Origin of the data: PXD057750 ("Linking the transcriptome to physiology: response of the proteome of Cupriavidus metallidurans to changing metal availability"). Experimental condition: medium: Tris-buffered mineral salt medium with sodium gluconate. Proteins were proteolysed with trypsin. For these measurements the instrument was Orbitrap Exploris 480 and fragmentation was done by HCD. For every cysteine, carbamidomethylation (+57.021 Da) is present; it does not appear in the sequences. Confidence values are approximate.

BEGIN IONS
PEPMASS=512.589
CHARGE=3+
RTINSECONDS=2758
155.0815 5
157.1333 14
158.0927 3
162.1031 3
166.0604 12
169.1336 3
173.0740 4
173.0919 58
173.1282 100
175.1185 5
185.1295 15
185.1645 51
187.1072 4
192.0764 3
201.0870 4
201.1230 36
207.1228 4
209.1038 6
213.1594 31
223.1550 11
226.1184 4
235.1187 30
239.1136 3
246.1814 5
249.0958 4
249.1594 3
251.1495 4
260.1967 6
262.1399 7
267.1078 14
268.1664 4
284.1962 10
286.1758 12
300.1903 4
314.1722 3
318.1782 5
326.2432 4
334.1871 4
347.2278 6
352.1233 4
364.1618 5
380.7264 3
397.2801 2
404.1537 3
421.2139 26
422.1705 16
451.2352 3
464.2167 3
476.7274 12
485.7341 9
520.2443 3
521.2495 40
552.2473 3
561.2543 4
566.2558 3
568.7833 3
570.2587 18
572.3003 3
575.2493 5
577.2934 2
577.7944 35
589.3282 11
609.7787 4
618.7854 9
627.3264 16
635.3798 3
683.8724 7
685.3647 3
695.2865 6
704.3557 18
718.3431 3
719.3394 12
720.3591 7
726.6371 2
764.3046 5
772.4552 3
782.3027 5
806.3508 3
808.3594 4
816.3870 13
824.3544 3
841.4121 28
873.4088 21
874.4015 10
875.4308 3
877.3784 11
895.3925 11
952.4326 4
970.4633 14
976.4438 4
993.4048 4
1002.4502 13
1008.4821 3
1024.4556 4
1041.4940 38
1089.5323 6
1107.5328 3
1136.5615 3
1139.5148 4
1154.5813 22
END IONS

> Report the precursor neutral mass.
From (m/z − 1.00728) × 3 we get 1534.745 Da.

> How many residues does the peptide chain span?
The peptide has 14 residues.

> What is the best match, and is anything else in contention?
SLVPHEGPPTVCDK
Match confidence: secure

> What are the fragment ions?
173.1282	a2
201.1230	b2
262.1399	y2
300.1903	b3
334.1871	int VPH
364.1618	int PHE
404.1537	y3-H2O
422.1705	y3
561.2543	y10-H2O++
570.2587	y10++
609.7787	y11-H2O++
618.7854	y11++
719.3394	y6
720.3591	b7
816.3870	y7
873.4088	y8
1002.4502	y9
1139.5148	y10